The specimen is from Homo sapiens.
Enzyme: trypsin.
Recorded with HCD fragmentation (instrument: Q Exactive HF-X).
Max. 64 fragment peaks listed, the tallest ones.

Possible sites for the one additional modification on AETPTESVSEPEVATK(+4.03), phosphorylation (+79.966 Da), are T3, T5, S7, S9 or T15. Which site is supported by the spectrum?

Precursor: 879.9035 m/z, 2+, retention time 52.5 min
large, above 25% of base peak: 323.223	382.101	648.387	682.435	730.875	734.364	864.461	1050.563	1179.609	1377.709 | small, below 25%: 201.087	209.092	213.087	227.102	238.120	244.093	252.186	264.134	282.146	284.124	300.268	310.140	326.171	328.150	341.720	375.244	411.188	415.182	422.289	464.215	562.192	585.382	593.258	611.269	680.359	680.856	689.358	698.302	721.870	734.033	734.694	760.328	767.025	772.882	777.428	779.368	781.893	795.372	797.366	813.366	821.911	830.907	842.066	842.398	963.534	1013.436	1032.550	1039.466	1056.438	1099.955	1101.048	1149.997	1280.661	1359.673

The ion evidence from b3 at 382.101, y13^2 at 689.358 and y13 at 1377.709 matches a modified T3 and not a modification on T5. It is T3, and not S7, that fits b3 at 382.101, y10 at 1050.563 and y13 at 1377.709. Modification at T3 explains y8 at 864.461, y10 at 1050.563 and y13 at 1377.709; modification at S9 does not. site: T3 | peptide: AET(+79.97)PTESVSEPEVATK(+4.03).

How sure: confident
Matched peaks: 252.186: y2; 323.223: y3; 422.289: y4; 648.387: y6; 777.428: y7; 864.461: y8; 963.534: y9; 1050.563: y10; 1179.609: y11; 1280.661: y12; 1377.709: y13; 689.358: y13^2; 201.087: b2; 382.101: b3; 1032.550: y10-18; 680.359: y13-18^2; 730.875: y14-98^2; 284.124: b3-98; 562.192: b5-18; 611.269: b6-98; 698.302: b7-98; 797.366: b8-98; 1013.436: b10-98; 830.907: precursor-98^2; 209.092: int EP-18; 227.102: int EP; 310.140: int PTE-18; 326.171: int PEV; 328.150: int PTE; 415.182: int PTES; 680.856: y13-18^2 M+1